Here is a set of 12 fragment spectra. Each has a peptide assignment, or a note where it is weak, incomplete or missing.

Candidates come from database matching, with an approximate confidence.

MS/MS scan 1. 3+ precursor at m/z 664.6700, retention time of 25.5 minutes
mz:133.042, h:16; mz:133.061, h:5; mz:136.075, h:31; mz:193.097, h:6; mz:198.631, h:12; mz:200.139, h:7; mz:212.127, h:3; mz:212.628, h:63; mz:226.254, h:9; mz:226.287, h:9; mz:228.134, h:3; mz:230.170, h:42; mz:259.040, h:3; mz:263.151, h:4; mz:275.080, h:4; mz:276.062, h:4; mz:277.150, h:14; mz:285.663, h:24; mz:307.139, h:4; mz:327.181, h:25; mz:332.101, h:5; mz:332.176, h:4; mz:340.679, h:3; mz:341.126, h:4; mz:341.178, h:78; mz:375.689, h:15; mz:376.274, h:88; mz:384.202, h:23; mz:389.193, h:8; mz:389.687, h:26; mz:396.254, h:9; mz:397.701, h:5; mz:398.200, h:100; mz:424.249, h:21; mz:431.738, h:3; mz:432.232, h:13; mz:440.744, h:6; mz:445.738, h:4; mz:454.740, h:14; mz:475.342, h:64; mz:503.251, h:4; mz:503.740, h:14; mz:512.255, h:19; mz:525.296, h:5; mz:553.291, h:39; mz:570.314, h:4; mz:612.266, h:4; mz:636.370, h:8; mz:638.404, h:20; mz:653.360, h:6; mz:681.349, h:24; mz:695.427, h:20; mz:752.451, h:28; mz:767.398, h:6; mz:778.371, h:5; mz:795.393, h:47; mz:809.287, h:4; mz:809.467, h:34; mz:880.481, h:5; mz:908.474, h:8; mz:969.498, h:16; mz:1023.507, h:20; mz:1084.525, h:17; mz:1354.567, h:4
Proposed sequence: [+229.1629]-H[+57.0215]EQNIDC[+57.0215]GGGYVK[+229.1629] - highly likely, 90%
Peaks accounted for: y1 = 376.274 | y2 = 475.342 | y3 = 638.404 | y4 = 695.427 | y5 = 752.451 | y6 = 809.467 | y7 = 969.498 | y8 = 1084.525 | b1 = 424.249 | b1^2 = 212.628 | b2 = 553.291 | b2^2 = 277.150 | b3 = 681.349 | b3^2 = 341.178 | b4 = 795.393 | b4^2 = 398.200 | b5 = 908.474 | b5^2 = 454.740 | b6 = 1023.507 | b6^2 = 512.255 | b3-H2O^2 = 332.176 | b4-NH3 = 778.371 | b4-H2O^2 = 389.193 | b4-NH3^2 = 389.687 | b5-H2O^2 = 445.738 | b6-H2O^2 = 503.251 | b6-NH3^2 = 503.740 | b8-NH3^2 = 612.266 | a1 = 396.254 | a2 = 525.296 | a3 = 653.360 | a4 = 767.398 | a5 = 880.481 | int. NI-CO = 200.139 | int. NI = 228.134 | int. C[+57.0215]GG = 275.080 | int. DC[+57.0215] = 276.062 | int. C[+57.0215]GGG = 332.101 | Imm-C(cam) = 133.042 | Imm-Y = 136.075 | whole tag = 230.170

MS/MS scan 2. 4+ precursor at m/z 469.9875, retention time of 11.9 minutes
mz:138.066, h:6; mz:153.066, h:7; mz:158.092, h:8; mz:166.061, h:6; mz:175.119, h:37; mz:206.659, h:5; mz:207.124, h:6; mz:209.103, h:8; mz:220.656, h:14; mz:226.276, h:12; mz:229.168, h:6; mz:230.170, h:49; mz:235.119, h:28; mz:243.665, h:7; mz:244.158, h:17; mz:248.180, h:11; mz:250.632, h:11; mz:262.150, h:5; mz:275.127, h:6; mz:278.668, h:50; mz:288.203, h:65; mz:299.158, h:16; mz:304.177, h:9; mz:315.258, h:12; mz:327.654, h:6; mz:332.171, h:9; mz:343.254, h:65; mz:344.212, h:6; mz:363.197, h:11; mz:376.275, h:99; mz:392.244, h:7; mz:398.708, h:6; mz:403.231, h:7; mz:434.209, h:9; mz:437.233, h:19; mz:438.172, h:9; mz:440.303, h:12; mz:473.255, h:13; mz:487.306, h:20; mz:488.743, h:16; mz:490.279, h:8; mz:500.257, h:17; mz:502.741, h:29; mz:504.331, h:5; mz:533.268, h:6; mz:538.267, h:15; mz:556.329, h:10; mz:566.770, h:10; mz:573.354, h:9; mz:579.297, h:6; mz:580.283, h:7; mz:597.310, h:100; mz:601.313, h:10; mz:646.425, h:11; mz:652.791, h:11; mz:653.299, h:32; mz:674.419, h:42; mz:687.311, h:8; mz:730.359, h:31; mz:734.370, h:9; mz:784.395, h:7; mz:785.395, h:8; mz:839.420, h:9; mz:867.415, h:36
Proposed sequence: [+229.1629]-NEQEHHAGGDS[-18.0106]QK[+229.1629] - highly likely, 90%
Peaks accounted for: y1 = 376.275 | y2 = 504.331 | y3 = 573.354 | y7^2 = 437.233 | b1 = 344.212 | b2 = 473.255 | b3 = 601.313 | b4 = 730.359 | b5 = 867.415 | b5^2 = 434.209 | b6^2 = 502.741 | b8^2 = 566.770 | b10^2 = 652.791 | b11^2 = 687.311 | y2-NH3 = 487.306 | y2-NH3^2 = 244.158 | y3-NH3 = 556.329 | y3-NH3^2 = 278.668 | y6-NH3 = 785.395 | a5 = 839.420 | whole tag = 230.170

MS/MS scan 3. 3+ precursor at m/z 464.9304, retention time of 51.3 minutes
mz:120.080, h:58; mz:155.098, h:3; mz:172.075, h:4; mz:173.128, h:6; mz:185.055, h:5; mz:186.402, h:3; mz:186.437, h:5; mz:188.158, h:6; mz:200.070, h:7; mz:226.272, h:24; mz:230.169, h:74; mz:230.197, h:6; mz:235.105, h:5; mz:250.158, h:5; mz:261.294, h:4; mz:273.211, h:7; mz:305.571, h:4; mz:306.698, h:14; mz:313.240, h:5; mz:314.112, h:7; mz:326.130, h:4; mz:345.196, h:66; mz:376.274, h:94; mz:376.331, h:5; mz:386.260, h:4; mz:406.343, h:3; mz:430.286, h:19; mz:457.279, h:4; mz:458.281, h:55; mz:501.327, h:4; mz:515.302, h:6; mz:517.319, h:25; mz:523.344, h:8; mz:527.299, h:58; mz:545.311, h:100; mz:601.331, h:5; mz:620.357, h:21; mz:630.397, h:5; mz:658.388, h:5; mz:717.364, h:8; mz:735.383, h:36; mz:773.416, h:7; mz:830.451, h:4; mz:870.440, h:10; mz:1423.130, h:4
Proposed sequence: [+229.1629]-DLSLDD[-18.0106]FK[+229.1629] - highly likely, 90%
Peaks accounted for: y1 = 376.274 | y2 = 523.344 | y3 = 620.357 | y4 = 735.383 | b1 = 345.196 | b2 = 458.281 | b3 = 545.311 | b4 = 658.388 | b5 = 773.416 | b6 = 870.440 | y4-H2O = 717.364 | y5-H2O = 830.451 | b3-H2O = 527.299 | a2 = 430.286 | a3 = 517.319 | a4 = 630.397 | int. LDD[-18.0106] = 326.130 | Imm-F = 120.080 | whole tag = 230.169

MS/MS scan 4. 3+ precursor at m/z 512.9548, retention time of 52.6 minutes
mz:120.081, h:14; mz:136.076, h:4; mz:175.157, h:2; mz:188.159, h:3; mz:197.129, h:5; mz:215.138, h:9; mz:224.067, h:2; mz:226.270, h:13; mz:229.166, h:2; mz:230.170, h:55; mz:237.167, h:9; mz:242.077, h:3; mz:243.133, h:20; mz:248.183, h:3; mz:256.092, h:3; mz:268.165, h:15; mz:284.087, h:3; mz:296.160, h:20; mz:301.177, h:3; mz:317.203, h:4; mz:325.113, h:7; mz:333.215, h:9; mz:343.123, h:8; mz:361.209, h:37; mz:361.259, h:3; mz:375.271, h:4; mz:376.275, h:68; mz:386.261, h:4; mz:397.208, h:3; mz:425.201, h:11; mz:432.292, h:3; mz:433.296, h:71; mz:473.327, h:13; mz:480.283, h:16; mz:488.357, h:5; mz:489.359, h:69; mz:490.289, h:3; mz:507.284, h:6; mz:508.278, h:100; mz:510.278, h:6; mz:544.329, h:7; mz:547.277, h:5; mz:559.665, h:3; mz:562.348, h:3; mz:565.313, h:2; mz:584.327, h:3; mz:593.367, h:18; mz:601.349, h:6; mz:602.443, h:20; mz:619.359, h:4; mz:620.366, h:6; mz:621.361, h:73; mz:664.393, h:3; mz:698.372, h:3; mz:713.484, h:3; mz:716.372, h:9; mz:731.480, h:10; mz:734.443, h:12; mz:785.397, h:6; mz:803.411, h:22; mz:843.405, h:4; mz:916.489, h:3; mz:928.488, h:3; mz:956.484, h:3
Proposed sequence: unassigned

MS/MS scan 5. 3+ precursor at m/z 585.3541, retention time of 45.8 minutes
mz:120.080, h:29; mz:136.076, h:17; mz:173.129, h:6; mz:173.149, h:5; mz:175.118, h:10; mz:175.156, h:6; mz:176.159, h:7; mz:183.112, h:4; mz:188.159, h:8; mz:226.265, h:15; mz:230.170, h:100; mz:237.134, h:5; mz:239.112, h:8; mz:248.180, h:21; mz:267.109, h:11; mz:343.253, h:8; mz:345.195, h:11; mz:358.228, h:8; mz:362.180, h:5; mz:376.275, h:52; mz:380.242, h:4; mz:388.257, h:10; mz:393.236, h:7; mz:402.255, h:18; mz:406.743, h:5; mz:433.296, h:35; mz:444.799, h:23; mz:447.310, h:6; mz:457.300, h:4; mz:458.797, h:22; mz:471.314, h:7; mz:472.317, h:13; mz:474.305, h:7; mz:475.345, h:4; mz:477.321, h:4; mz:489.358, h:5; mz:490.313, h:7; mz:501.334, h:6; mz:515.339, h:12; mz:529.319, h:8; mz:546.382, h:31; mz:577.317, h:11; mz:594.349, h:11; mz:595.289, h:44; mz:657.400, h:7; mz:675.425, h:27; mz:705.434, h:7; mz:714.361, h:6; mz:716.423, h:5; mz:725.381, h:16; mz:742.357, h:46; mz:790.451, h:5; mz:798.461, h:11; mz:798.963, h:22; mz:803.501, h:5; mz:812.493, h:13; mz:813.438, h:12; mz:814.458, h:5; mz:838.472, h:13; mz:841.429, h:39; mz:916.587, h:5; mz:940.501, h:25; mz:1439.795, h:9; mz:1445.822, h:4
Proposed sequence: [+229.1629]-DK[+229.1629]TIIMW[+31.9898]K[+229.1629] - highly likely, 90%
Peaks accounted for: y1 = 376.275 | y2 = 594.349 | y3 = 725.381 | y4 = 838.472 | y7^2 = 705.434 | b1 = 345.195 | b3 = 803.501 | b3^2 = 402.255 | b4 = 916.587 | b4^2 = 458.797 | b5^2 = 515.339 | y2-NH3 = 577.317 | whole tag = 230.170

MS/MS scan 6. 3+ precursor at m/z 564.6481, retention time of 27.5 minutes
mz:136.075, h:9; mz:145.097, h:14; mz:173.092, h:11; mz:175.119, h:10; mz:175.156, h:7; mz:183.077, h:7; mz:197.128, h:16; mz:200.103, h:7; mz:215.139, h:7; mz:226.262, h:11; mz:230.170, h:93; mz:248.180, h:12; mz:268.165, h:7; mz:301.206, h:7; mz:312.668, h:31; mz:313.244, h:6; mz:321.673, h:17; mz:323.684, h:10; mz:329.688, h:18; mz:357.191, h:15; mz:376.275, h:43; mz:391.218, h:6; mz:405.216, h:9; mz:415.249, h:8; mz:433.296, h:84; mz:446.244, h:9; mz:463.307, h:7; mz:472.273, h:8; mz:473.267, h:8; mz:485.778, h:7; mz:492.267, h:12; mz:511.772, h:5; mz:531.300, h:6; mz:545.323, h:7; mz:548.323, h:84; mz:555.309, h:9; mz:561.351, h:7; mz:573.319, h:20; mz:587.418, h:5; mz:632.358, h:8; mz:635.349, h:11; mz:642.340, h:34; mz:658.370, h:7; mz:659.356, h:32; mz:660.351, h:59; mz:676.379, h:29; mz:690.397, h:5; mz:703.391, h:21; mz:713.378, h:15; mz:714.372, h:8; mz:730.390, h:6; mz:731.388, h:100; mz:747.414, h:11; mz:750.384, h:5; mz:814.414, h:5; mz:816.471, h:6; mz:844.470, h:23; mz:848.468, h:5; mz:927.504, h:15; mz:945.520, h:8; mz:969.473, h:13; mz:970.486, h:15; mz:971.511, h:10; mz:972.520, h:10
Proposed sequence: [+229.1629]-ANGTSALTAQN[+0.9840]GK[+229.1629] - almost certain, 99%
Peaks accounted for: y1 = 376.275 | y2 = 433.296 | y3 = 548.323 | y4 = 676.379 | y5 = 747.414 | y6 = 848.468 | b1 = 301.206 | b2 = 415.249 | b3 = 472.273 | b4 = 573.319 | b5 = 660.351 | b6 = 731.388 | b7 = 844.470 | b8 = 945.520 | y3-NH3 = 531.300 | y4-H2O = 658.370 | y4-NH3 = 659.356 | y5-NH3 = 730.390 | b4-H2O = 555.309 | b5-H2O = 642.340 | b6-H2O = 713.378 | b8-H2O = 927.504 | a4 = 545.323 | a5 = 632.358 | a6 = 703.391 | a7 = 816.471 | int. TA-CO = 145.097 | int. TA = 173.092 | int. LT-H2O = 197.128 | int. AQ = 200.103 | int. LT = 215.139 | whole tag = 230.170

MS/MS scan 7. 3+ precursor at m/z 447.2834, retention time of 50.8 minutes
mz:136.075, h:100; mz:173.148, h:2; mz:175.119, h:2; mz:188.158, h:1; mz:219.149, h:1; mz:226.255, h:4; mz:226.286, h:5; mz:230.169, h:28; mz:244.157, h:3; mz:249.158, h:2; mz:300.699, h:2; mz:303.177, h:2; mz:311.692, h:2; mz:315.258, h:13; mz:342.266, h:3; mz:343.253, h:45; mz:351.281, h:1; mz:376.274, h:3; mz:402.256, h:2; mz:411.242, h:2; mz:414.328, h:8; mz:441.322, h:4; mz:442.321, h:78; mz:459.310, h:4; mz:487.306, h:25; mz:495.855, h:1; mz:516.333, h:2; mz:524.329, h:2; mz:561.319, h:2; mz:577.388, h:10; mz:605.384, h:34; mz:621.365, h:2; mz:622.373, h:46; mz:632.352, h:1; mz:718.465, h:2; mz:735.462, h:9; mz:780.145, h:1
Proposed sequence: [+229.1629]-IVYLYT[-18.0106]K[+229.1629] - highly likely, 90%
Peaks accounted for: y1 = 376.274 | y2 = 459.310 | y3 = 622.373 | y3^2 = 311.692 | y4 = 735.462 | b1 = 343.253 | b2 = 442.321 | b3 = 605.384 | b4 = 718.465 | y3-NH3^2 = 303.177 | a1 = 315.258 | a2 = 414.328 | a3 = 577.388 | Imm-Y = 136.075 | whole tag = 230.169

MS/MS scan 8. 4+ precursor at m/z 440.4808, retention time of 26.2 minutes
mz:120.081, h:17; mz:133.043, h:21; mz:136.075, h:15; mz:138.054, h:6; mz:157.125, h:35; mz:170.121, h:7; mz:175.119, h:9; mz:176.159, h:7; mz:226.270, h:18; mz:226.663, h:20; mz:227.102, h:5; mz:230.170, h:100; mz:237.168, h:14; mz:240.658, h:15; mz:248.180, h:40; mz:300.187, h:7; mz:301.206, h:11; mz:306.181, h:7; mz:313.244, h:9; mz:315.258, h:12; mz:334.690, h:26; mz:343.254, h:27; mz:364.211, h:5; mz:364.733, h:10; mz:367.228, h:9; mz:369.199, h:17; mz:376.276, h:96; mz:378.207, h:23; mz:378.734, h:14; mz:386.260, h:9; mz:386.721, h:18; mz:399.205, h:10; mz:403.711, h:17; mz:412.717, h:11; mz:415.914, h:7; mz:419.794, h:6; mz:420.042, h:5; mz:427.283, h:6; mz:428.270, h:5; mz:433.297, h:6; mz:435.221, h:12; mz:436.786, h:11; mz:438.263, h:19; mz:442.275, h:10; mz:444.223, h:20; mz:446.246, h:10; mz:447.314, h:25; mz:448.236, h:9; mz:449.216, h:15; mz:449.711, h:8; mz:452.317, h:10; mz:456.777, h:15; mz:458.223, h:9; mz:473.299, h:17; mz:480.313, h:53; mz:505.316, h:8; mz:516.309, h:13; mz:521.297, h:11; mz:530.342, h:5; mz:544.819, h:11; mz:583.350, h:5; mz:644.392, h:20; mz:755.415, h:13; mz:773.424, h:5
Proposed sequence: [+229.1629]-IHMGSC[+57.0215]AENT[-18.0106]AK[+229.1629] - highly likely, 85%
Peaks accounted for: y1 = 376.276 | y2 = 447.314 | y4 = 644.392 | b1 = 343.254 | b2 = 480.313 | b2^2 = 240.658 | b3^2 = 306.181 | b4^2 = 334.690 | b5^2 = 378.207 | b6^2 = 458.223 | b5-H2O^2 = 369.199 | b6-H2O^2 = 449.216 | a1 = 315.258 | a2 = 452.317 | Imm-C(cam) = 133.043 | whole tag = 230.170

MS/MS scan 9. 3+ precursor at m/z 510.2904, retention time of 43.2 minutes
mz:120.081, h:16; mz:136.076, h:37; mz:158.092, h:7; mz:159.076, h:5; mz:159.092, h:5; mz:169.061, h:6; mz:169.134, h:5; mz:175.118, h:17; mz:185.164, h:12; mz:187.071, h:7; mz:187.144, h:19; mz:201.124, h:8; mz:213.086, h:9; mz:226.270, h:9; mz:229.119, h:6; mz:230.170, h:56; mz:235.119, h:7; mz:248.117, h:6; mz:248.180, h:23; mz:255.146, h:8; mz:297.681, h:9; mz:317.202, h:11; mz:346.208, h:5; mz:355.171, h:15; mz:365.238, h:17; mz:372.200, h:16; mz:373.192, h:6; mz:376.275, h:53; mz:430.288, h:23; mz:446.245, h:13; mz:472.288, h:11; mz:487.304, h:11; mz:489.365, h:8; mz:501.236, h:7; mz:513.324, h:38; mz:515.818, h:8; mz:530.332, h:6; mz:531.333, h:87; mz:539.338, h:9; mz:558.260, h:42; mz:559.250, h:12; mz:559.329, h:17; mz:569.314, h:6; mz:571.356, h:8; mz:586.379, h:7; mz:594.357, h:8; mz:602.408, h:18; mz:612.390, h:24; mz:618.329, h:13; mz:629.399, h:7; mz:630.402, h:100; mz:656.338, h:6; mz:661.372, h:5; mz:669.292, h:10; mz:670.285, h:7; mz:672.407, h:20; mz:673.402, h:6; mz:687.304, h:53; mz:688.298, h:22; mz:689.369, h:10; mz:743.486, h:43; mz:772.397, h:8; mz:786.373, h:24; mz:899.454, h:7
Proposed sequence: [+229.1629]-SITVLVEGENT[-18.0106]R - highly likely, 90%
Peaks accounted for: y1 = 175.118 | y3 = 372.200 | y4 = 501.236 | y5 = 558.260 | y6 = 687.304 | y7 = 786.373 | y8 = 899.454 | b1 = 317.202 | b2 = 430.288 | b3 = 531.333 | b4 = 630.402 | b5 = 743.486 | y1-NH3 = 158.092 | y3-NH3 = 355.171 | y6-H2O = 669.292 | b3-H2O = 513.324 | b4-H2O = 612.390 | a4 = 602.408 | int. EG-CO = 159.076 | int. EG-H2O = 169.061 | int. EG = 187.071 | int. TV = 201.124 | int. VE = 229.119 | whole tag = 230.170

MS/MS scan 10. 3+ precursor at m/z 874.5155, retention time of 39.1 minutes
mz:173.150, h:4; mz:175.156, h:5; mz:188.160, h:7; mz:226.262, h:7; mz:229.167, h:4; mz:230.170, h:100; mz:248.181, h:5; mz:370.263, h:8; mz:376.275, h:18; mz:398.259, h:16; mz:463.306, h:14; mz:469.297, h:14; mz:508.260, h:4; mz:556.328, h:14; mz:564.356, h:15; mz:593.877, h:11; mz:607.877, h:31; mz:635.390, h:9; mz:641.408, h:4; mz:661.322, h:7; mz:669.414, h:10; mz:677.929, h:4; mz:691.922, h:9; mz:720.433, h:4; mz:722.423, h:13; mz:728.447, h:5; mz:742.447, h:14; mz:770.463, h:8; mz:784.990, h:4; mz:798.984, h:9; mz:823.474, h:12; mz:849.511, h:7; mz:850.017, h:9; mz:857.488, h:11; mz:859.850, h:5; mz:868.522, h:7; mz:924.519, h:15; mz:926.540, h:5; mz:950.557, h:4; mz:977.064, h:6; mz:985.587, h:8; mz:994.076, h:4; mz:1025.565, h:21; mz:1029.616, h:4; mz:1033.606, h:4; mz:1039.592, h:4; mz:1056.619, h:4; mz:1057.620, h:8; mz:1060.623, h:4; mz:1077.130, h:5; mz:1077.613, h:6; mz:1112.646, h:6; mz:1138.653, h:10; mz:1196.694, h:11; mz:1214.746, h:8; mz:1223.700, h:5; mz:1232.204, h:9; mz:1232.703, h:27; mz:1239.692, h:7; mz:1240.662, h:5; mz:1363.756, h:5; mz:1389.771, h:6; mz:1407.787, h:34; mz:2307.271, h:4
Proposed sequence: [+229.1629]-PAASITSK[+229.1629]PATLTTTSATSK[+229.1629] - highly likely, 90%
Peaks accounted for: y1 = 376.275 | y2 = 463.306 | y3 = 564.356 | y4 = 635.390 | y5 = 722.423 | y6 = 823.474 | y7 = 924.519 | y8 = 1025.565 | y9 = 1138.653 | y10 = 1239.692 | y12 = 1407.787 | y14^2 = 926.540 | y15^2 = 977.064 | y16^2 = 1033.606 | y17^2 = 1077.130 | y18^2 = 1112.646 | b2 = 398.259 | b3 = 469.297 | b4 = 556.328 | b5 = 669.414 | b6 = 770.463 | b7 = 857.488 | b8 = 1214.746 | b8^2 = 607.877 | b10^2 = 691.922 | b11^2 = 742.447 | b12^2 = 798.984 | b13^2 = 849.511 | b15^2 = 950.557 | b16^2 = 994.076 | y12-H2O = 1389.771 | a2 = 370.263 | whole tag = 230.170 | b13^2 iso1 = 850.017

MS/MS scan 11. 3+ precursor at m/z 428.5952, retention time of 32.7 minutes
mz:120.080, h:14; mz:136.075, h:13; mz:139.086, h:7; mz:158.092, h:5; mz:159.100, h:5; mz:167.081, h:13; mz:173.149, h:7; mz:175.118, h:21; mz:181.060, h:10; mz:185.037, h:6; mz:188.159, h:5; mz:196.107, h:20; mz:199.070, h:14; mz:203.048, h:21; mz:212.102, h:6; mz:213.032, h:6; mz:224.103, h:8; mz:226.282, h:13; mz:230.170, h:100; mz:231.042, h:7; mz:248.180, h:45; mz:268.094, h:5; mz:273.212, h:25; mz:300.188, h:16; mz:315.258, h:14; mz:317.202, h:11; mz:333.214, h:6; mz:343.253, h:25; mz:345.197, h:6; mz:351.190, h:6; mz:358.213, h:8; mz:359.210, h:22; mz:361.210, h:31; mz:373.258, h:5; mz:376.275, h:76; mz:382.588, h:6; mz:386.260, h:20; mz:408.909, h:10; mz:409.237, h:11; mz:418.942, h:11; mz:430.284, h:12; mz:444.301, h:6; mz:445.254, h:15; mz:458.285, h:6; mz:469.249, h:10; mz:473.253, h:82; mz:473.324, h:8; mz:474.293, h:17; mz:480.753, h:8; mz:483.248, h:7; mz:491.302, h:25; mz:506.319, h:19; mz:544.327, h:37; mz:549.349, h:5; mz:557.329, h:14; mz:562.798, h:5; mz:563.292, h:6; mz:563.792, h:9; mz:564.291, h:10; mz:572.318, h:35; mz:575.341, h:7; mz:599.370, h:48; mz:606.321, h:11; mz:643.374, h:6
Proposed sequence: [+229.1629]-ENVLGS[-18.0106]PK[+229.1629] - highly likely, 85%
Peaks accounted for: y1 = 376.275 | y2 = 473.324 | y4 = 599.370 | y4^2 = 300.188 | b1 = 359.210 | b2 = 473.253 | b3 = 572.318 | a2 = 445.254 | a3 = 544.327 | int. GS[-18.0106]P = 224.103 | whole tag = 230.170

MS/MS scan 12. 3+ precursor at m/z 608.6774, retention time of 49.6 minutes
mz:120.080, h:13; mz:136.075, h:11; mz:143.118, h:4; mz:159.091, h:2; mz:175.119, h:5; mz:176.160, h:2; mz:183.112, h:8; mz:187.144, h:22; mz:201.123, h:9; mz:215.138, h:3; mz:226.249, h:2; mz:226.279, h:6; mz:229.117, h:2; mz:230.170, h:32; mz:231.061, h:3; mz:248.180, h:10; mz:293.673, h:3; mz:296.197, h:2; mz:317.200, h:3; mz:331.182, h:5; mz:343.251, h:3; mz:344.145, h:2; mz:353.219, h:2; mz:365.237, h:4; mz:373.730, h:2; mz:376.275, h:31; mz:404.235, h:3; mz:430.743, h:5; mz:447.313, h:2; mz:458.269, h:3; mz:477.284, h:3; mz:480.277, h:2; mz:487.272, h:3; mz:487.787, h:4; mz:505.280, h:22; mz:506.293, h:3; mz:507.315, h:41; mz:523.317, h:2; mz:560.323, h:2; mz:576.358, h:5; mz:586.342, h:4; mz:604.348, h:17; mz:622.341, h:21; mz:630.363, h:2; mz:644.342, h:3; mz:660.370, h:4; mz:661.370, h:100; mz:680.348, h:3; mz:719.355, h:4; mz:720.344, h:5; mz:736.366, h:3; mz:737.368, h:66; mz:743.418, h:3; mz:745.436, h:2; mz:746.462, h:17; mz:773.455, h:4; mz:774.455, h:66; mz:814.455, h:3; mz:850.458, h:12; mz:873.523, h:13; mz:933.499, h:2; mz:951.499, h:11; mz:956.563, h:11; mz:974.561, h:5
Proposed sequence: [+229.1629]-SSTVGLVTLN[+0.9840]DMK[+229.1629] - almost certain, 99%
Peaks accounted for: y1 = 376.275 | y2 = 507.315 | y3 = 622.341 | y4 = 737.368 | y5 = 850.458 | y6 = 951.499 | y10^2 = 660.370 | b1 = 317.200 | b2 = 404.235 | b3 = 505.280 | b4 = 604.348 | b5 = 661.370 | b6 = 774.455 | b7 = 873.523 | b8 = 974.561 | y4-H2O = 719.355 | y4-NH3 = 720.344 | b3-H2O = 487.272 | b4-H2O = 586.342 | b8-H2O = 956.563 | a3 = 477.284 | a4 = 576.358 | a6 = 746.462 | int. TV-H2O = 183.112 | int. TL-CO = 187.144 | int. TV = 201.123 | int. TL = 215.138 | int. LN[+0.9840] = 229.117 | int. N[+0.9840]D = 231.061 | int. LN[+0.9840]D = 344.145 | whole tag = 230.170

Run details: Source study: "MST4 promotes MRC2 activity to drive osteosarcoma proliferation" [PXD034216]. This sample is of Homo sapiens origin. Experimental condition: strain: SaOS-2; material: osteosarcoma cells; tmt mix: MST4 overexpression and empty vector control, three replicates each. Peptides were produced with trypsin as the protease. Instrument and fragmentation method: Orbitrap Fusion, HCD.